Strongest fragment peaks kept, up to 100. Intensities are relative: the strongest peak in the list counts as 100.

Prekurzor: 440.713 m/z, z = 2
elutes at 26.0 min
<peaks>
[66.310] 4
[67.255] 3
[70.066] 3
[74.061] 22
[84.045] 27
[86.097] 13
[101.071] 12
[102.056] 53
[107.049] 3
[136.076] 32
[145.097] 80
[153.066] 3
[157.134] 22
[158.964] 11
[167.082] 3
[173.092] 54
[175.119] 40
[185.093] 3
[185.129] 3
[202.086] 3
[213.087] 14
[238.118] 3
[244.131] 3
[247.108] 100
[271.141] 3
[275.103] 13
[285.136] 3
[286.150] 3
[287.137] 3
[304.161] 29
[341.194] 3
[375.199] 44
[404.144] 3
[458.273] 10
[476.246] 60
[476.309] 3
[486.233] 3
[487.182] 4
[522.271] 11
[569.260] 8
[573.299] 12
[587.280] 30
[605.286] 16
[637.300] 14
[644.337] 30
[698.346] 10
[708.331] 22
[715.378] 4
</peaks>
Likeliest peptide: TAADTVM[+15.9949]R
Assignment confidence: 0.99
Mods: oxidation on M7
Molecular formula: C34H61N11O14S
Calculated monoisotopic mass: 879.4120 Da
Explained intensity: 35%
Bond coverage: 4 of 7
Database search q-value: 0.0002
Source protein: Asparagine synthetase [glutamine-hydrolyzing] 2 (ASN2, P49090)
Protein's organism: Saccharomyces cerevisiae
Observed mass: 879.411 Da
Stretches of unproven order: T1-A2, T5-M7
Peak annotations: 175.119 -> y1 | 522.271 -> y4 | 637.300 -> y5 | 708.331 -> y6 | 173.092 -> b2 | 244.131 -> b3 | 458.273 -> y4-64 | 573.299 -> y5-64 | 644.337 -> y6-64 | 715.378 -> y7-64 | 74.061 -> a1 | 145.097 -> a2

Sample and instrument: Sampled organism(s): Saccharomyces cerevisiae. Conditions of this sample: material: whole cell lysate, affinity pulldown eluate; medium: YPD; time: mid-exponential phase. Enzyme: trypsin. Source instrument: Q Exactive.